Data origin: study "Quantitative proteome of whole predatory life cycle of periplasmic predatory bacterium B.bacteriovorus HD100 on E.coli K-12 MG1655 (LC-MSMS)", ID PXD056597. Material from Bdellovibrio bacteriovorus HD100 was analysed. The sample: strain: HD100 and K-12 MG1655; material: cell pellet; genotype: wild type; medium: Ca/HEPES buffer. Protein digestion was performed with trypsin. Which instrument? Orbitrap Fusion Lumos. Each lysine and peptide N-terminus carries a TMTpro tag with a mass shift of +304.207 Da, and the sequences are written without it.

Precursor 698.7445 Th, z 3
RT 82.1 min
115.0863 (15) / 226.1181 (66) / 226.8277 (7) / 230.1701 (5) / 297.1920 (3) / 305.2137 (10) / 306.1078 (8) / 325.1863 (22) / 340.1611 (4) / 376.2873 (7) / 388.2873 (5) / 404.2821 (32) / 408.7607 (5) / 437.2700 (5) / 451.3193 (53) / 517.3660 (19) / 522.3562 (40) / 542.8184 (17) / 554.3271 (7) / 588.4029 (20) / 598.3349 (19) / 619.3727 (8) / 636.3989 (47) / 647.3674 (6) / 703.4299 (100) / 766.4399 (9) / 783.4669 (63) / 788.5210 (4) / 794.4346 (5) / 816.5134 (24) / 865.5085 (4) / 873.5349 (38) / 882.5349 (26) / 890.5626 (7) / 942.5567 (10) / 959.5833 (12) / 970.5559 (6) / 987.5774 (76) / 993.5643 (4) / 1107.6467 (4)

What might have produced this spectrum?
VLADIGNPQVFNAK [almost certain, 99%]

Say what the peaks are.
y1 = 451.3193, y2 = 522.3562, y3 = 636.3989, y4 = 783.4669, y5 = 882.5349, y7 = 1107.6467, y7^2 = 554.3271, b1 = 404.2821, b2 = 517.3660, b3 = 588.4029, b4 = 703.4299, b5 = 816.5134, b6 = 873.5349, b7 = 987.5774, y3-NH3 = 619.3727, y4-NH3 = 766.4399, y5-NH3 = 865.5085, y6-NH3 = 993.5643, b7-NH3 = 970.5559, a1 = 376.2873, a5 = 788.5210, a7 = 959.5833, PQ internal = 226.1181, PQV internal = 325.1863, NPQ internal = 340.1611, cleaved tag = 305.2137

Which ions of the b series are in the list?
b1, b2, b3, b4, b5, b6 and b7.

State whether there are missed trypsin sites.
It has none.